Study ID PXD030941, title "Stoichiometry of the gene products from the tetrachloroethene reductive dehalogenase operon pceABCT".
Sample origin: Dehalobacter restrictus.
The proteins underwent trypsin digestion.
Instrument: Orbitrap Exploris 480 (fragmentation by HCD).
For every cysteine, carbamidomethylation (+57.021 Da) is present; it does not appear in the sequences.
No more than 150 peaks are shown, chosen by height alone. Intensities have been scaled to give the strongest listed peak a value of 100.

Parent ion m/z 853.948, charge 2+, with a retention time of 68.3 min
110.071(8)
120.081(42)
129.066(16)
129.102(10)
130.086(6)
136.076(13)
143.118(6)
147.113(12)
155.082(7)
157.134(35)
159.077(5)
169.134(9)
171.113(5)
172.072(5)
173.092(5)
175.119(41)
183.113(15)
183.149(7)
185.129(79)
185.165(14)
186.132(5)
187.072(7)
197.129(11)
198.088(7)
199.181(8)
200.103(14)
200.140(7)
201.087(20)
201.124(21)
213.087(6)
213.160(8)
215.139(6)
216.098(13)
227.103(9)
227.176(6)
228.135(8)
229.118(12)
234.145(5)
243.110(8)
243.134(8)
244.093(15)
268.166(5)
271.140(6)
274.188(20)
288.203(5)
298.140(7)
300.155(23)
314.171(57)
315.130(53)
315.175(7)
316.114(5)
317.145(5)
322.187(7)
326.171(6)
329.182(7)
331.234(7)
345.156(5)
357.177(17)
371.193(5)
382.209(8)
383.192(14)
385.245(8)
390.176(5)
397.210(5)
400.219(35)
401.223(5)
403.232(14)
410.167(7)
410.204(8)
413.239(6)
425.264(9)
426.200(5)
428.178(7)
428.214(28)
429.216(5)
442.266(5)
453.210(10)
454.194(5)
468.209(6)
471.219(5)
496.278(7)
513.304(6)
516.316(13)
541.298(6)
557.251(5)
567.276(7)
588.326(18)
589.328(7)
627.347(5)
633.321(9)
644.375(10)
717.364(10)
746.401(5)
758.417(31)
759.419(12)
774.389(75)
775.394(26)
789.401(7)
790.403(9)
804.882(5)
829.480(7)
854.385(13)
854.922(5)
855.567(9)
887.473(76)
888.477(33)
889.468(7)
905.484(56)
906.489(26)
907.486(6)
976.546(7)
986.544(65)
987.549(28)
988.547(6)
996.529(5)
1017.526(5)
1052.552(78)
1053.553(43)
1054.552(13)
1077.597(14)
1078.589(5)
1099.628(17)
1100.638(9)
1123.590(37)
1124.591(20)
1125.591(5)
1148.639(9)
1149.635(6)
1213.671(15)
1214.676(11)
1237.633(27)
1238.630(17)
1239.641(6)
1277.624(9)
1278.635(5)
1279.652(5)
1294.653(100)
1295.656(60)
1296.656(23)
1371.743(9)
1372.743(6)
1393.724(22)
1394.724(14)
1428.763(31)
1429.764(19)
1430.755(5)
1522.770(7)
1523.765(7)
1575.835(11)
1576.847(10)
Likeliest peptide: IAEVGNAFFNQLEVR - very high
Mods: none
Elemental formula: C77H119N21O23
Explained intensity: 53%
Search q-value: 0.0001
Taxon: Dehalobacter restrictus
Order not shown by the fragments: I1-A2
Ions assigned: 120.081: imm(F), 157.134: a2, 172.072: int. GN, 173.092: int. AE-CO, 175.119: y1, 185.129: b2, 186.132: b2 13C, 201.087: int. AE, 201.124: int. EV-CO, 215.139: int. LE-CO, 229.118: int. EV, 243.110: int. NQ, 243.134: int. LE, 271.140: int. VGN, 274.188: y2, 300.155: int. AEV, 314.171: b3, 315.175: b3 13C, 357.177: int. AEVG, 371.193: int. QLE, 385.245: a4, 390.176: int. FNQ, 403.232: y3, 413.239: b4, 516.316: y4, 567.276: b6-NH3, 627.347: y5-NH3, 644.375: y5, 758.417: y6, 759.419: y6 13C, 887.473: y7-H2O, 888.477: y7-H2O 13C, 905.484: y7, 906.489: y7 13C, 907.486: y7 13C2, 1052.552: y8, 1053.553: y8 13C, 1054.552: y8 13C2, 1123.590: y9, 1124.591: y9 13C, 1125.591: y9 13C2, 1237.633: y10, 1238.630: y10 13C, 1239.641: y10 13C2, 1277.624: y11-NH3, 1278.635: y11-NH3 13C, 1294.653: y11, 1295.656: y11 13C, 1296.656: y11 13C2, 1393.724: y12, 1394.724: y12 13C, 1522.770: y13, 1523.765: y13 13C
Probable second peptide in the scan: AGADIIETNTFGGTNIVLGEYHLR, charge 3, m/z 854.44; its peaks: 129.066: b2, 200.103: b3, 288.203: y2, 315.130: b4, 425.264: y3, 428.214: b5, 541.298: b6, 588.326: y4, 717.364: y5, 774.389: y6, 986.544: y8, 1099.628: y9, 1213.671: y10, 1371.743: y12, 1428.763: y13, 1575.835: y14